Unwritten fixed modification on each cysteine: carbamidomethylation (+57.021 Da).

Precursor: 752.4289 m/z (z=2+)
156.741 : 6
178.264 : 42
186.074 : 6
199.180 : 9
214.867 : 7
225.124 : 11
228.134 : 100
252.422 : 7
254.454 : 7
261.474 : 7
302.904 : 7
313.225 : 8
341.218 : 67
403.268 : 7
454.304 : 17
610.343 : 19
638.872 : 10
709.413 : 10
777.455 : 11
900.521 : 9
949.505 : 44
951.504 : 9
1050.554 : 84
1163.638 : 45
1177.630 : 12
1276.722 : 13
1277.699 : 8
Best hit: (carb)-ALLLTGDFVQAGKK
ID confidence: very low, 35%
Not ruled out: anything else, medium, 65%
Fragment ions: 228.134 (b2), 1050.554 (y10), 341.218 (b3), 1163.638 (y11), 949.505 (y9), 454.304 (b4), 1276.722 (y12), 777.455 (y7), 638.872 (y12²⁺), 313.225 (a3), 403.268 (y4)

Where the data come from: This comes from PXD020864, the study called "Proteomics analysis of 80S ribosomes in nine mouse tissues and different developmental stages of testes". Organism of origin: Mus musculus. Recorded for this sample: material: liver; time: adult; extract: 80S ribosome (monosome) proteins. Digestion: trypsin. Run on Orbitrap Fusion Lumos, fragmented with HCD.